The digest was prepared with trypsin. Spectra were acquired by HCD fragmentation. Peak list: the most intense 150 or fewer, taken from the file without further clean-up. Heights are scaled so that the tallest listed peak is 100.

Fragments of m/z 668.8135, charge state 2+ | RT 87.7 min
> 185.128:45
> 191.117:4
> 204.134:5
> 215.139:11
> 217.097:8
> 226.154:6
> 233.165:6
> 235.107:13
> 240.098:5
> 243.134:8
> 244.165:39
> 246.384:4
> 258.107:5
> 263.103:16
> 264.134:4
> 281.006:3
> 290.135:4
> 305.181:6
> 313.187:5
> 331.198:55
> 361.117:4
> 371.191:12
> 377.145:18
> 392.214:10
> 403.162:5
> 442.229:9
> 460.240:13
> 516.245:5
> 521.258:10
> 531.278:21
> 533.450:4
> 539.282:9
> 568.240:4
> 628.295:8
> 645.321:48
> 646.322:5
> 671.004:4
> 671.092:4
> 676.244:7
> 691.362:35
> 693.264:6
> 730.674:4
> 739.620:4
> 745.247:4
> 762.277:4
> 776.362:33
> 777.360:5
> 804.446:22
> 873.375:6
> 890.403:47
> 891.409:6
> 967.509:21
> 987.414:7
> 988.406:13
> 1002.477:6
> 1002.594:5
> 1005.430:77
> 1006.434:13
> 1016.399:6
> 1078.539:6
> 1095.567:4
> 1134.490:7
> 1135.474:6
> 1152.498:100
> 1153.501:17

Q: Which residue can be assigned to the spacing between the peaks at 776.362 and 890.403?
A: Observed difference: 114.041. Matching residue: asparagine (N). Residue mass: 114.043.

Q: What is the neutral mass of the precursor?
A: Neutral mass: 1335.612 Da; formula: (m/z − 1.00728) × 2.

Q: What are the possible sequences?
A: AIFDNMNAESPK
Posterior probability: 0.99
Runners-up: -

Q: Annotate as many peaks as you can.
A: 244.165 -> y2; 331.198 -> y3; 460.240 -> y4; 531.278 -> y5; 645.321 -> y6; 776.362 -> y7; 890.403 -> y8; 1005.430 -> y9; 1152.498 -> y10; 185.128 -> b2; 226.154 -> y2-H2O; 313.187 -> y3-H2O; 442.229 -> y4-H2O; 628.295 -> y6-NH3; 873.375 -> y8-NH3; 987.414 -> y9-H2O; 1134.490 -> y10-H2O; 1135.474 -> y10-NH3; 568.240 -> y10-NH3++; 235.107 -> internal FD-CO; 263.103 -> internal FD; 361.117 -> internal DNM; 377.145 -> internal FDN; 646.322 -> y6 iso1; 777.360 -> y7 iso1; 891.409 -> y8 iso1; 1006.434 -> y9 iso1; 1153.501 -> y10 iso1
Another precursor seems to contribute: IEQYLGIESTGK, 2+, precursor 669.35. Ions: 204.134 -> y2; 243.134 -> b2; 305.181 -> y3; 371.191 -> b3; 392.214 -> y4; 521.258 -> y5; 691.362 -> y7; 804.446 -> y8; 967.509 -> y9; 1095.567 -> y10